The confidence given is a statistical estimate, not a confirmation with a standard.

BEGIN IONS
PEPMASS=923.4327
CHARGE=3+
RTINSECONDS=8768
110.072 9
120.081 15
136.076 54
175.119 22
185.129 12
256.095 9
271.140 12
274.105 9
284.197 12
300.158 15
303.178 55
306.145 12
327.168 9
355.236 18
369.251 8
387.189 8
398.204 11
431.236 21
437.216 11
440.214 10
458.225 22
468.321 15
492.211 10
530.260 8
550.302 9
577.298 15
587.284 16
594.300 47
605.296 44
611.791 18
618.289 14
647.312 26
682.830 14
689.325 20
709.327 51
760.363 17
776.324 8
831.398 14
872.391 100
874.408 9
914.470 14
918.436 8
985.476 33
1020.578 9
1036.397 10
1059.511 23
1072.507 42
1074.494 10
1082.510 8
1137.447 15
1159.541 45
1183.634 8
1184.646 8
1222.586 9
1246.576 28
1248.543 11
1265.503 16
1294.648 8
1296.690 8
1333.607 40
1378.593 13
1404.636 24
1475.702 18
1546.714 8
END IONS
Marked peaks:
| m/z | ion |
|---|---|
| 175.12 | y1 +R |
| 303.18 | y2 +Q |
| 431.24 | y3 +Q |
| 594.30 | y4 +Y |
| 709.33 | y5 +D |
| 872.39 | y6 +Y |
| 985.48 | y7 +L |
| 1072.51 | y8 +S |
| 1159.54 | y9 +S |
| 1246.58 | y10 +S |
| 1333.61 | y11 +S |
| 1404.64 | y12 +A |
| 1546.71 | y14 +AA |
| 1082.51 | y21²⁺ |
| 185.13 | b2 +LA |
| 300.16 | b3 +D |
| 387.19 | b4 +S |
| 458.23 | b5 +A |
| 605.30 | b6 +F |
| 1059.51 | b12 |
| 1222.59 | b13 +Y |
| 440.21 | b5-H2O |
| 587.28 | b6-H2O |
| 577.30 | a6 |
| 256.10 | internal-ADS-H2O |
| 271.14 | internal-AAAG |
| 274.11 | internal-ADS |
| 306.15 | internal-SAF |
| 327.17 | internal-PSAA |
| 398.20 | internal-PSAAA |
| 120.08 | F immonium |
| 136.08 | Y immonium |
Proposed sequence: LADSAFPSAAAGYAAASSSSLYDYQQR
Match confidence: secure
Next best: -
Formula: C121H178N32O43 | Error: +1.3 ppm | Matched intensity: 68% | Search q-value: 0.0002 | Species: Gallus gallus | Measured neutral mass: 2767.276 Da | Stretches of unproven order: L1-A2, P7-G12

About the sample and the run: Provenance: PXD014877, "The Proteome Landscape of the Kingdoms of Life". Experimental condition: organism: Gallus gallus; fraction: high-pH fraction 7. Digested with trypsin. The instrument was Q Exactive, and the fragmentation method was HCD.